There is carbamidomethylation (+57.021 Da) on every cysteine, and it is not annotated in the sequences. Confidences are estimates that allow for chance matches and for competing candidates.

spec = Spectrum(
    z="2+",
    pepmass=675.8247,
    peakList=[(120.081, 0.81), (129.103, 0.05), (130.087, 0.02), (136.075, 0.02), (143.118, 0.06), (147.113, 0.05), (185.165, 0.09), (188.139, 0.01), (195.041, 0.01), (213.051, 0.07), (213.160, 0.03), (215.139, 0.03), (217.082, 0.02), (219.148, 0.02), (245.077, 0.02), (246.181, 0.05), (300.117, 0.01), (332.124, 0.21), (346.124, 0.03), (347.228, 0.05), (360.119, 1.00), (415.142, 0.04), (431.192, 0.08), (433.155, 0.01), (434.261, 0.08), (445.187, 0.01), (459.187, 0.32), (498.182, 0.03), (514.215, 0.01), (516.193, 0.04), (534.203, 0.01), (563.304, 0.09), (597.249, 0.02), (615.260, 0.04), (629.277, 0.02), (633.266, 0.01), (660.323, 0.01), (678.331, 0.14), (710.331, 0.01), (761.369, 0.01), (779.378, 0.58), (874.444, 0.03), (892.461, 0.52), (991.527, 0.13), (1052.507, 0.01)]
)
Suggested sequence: DN(-nh3)FVITDESTVK [likely, 75%]; or another sequence or form [long shot, 25%]
Neutral mass: 1349.635 Da
Annotated peaks: imm F = 120.081 | y_1-H2O = 129.103 | y_1-NH3 = 130.087 | y_1 = 147.113 | int. VI-CO = 185.165 | b_2-H2O = 195.041 | b_2 = 213.051 | int. VI = 213.160 | int. IT = 215.139 | int. TD = 217.082 | int. DE = 245.077 | y_2 = 246.181 | a_3 = 332.124 | int. TDE = 346.124 | y_3 = 347.228 | b_3 = 360.119 | a_4 = 431.192 | int. TDES = 433.155 | y_4 = 434.261 | b_4 = 459.187 | y_5 = 563.304 | y_6-H2O = 660.323 | y_6 = 678.331 | y_7-H2O = 761.369 | y_7 = 779.378 | y_8-H2O = 874.444 | y_8 = 892.461 | y_9 = 991.527

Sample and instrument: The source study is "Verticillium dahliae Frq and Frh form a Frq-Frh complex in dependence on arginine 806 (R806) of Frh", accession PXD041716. Species of origin: Verticillium dahliae JR2. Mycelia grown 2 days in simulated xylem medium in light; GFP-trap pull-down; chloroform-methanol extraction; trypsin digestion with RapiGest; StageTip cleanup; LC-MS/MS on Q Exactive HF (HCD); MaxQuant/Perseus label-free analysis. The sample: strain: JR2; material: mycelium; medium: simulated xylem medium; time: 2 days; extract: GFP pull-down eluate. The peptides result from digestion with trypsin. What were the spectra measured on? Q Exactive HF. Processing: isotope clusters collapsed and converted to charge 1; other peaks left as measured.